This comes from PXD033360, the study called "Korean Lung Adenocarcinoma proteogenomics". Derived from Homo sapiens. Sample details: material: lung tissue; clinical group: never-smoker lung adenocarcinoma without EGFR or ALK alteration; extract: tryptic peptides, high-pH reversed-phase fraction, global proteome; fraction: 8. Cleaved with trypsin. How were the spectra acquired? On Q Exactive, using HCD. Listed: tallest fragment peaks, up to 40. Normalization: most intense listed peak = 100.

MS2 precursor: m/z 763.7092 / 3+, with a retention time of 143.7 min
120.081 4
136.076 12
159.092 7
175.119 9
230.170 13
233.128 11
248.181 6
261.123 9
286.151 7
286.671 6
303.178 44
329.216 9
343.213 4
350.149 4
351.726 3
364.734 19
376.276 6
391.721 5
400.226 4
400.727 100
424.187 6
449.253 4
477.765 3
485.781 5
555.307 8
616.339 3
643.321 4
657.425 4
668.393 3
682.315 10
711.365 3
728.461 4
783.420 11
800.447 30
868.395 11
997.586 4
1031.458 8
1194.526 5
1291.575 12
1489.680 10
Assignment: [TMT6plex]-REGIDPTPYYWYTDQR - confident
Formula: C102[13C]4H150N25[15N]O31
Intensity explained: 82%
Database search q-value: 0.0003
Organism: Homo sapiens
Assignments: {"136.076": "imm. Y", "159.092": "imm. W", "175.119": "y1", "230.170": "intact tag", "233.128": "int PY-CO", "261.123": "int PY", "286.151": "y2-NH3", "286.671": "b3²⁺", "303.178": "y2", "343.213": "b4²⁺", "350.149": "int YW", "391.721": "b5-H2O²⁺", "400.727": "b5²⁺", "424.187": "int PYY", "449.253": "b6²⁺", "555.307": "b3-NH3", "668.393": "b4-NH3", "682.315": "y5", "711.365": "b10²⁺", "783.420": "b5-NH3", "800.447": "b5", "868.395": "y6", "1031.458": "y7", "1194.526": "y8", "1291.575": "y9", "1489.680": "y11"}